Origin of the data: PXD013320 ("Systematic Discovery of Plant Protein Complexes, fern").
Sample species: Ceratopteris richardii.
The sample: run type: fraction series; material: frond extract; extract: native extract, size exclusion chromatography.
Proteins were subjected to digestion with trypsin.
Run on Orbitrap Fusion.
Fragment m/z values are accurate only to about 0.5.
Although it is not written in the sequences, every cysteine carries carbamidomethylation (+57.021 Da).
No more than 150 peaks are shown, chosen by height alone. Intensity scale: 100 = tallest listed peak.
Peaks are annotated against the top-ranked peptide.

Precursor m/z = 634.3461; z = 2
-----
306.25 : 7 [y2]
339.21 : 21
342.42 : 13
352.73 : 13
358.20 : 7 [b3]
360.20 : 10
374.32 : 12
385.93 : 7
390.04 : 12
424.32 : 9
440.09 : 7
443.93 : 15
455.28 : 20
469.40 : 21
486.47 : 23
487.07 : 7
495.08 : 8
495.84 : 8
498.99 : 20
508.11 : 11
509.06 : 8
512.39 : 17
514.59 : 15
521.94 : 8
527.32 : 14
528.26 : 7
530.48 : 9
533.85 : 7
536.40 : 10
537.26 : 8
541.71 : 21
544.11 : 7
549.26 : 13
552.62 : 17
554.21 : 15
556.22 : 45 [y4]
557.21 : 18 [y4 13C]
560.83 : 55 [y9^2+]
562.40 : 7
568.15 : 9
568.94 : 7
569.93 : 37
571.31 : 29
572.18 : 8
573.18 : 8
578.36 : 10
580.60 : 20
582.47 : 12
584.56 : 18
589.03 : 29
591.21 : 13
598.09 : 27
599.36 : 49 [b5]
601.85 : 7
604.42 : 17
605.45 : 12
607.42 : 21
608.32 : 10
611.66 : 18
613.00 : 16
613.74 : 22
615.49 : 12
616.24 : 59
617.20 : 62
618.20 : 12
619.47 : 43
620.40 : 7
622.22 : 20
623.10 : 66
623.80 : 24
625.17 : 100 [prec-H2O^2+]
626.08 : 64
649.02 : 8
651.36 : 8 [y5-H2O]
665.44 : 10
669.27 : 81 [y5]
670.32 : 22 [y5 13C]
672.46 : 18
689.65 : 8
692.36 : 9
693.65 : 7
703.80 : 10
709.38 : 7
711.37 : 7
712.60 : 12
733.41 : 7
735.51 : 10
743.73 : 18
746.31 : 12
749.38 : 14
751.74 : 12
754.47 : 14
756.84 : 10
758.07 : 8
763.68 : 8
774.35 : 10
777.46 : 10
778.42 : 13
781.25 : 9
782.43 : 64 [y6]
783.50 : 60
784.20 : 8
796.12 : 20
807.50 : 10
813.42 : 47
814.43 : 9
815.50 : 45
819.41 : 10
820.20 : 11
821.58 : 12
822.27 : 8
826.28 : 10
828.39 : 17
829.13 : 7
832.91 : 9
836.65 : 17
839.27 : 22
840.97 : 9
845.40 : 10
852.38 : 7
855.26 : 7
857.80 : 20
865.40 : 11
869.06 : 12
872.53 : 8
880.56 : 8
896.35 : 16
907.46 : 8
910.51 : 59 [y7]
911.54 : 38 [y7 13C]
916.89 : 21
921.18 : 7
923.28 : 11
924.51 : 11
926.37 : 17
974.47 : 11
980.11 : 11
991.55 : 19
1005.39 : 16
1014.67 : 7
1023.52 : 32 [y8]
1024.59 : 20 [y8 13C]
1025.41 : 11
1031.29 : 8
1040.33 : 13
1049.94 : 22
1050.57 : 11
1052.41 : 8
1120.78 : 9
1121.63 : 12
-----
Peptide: FPLQLLSYMR
Chance of being right: 99%
Modifications: none
Formula: C60H94N14O14S
Theoretical neutral mass: 1266.6795 Da
Backbone bonds with an ion: 7 of 9
Species: Ceratopteris richardii
Neutral mass: 1266.678 Da
Order not fixed by the main ion series: S7-Y8, M9-R10